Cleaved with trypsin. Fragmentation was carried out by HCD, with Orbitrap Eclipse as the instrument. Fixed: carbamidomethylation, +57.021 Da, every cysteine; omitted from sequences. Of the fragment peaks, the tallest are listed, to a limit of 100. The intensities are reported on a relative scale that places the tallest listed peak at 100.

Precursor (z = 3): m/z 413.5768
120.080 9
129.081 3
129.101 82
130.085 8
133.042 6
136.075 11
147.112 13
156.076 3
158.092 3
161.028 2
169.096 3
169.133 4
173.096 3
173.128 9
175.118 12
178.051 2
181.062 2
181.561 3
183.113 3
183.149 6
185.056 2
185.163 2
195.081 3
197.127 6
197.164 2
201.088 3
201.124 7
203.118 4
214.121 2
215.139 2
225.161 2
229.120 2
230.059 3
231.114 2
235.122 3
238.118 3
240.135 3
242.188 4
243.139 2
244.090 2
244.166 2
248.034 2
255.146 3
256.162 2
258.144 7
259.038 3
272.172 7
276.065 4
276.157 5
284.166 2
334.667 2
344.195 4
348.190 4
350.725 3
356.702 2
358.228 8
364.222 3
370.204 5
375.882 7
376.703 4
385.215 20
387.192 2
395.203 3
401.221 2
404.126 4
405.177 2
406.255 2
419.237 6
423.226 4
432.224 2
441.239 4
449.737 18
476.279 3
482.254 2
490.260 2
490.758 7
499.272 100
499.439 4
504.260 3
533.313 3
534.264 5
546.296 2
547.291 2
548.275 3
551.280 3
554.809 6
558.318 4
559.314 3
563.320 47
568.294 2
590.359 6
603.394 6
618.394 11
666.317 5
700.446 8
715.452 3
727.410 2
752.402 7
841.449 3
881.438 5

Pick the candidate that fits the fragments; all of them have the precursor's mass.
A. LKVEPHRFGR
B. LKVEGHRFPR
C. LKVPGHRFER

Result: B, LKVEGHRFPR. Matching the b and y ions to the spectrum gives 6 for A, 9 for B and 5 for C.

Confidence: 99%
What each peak is: 499.272 y8 2+; 563.320 y9 2+; 385.215 y6 2+; 449.737 y7 2+; 175.118 y1; 120.080 immonium F; 752.402 y6-NH3; 201.124 internal VE-CO; 375.882 y9 3+; 272.172 y2; 490.758 y8-NH3 2+; 554.809 y9-NH3 2+; 419.237 y3; 881.438 y7-NH3; 348.190 y5-NH3 2+; 558.318 y4-NH3; 441.239 internal HRF; 376.703 y6-NH3 2+; 242.188 b2; 158.092 y1-NH3; 255.146 y2-NH3; 490.260 y8-H2O 2+; 356.702 y5 2+; 225.161 b2-NH3; 229.120 internal VE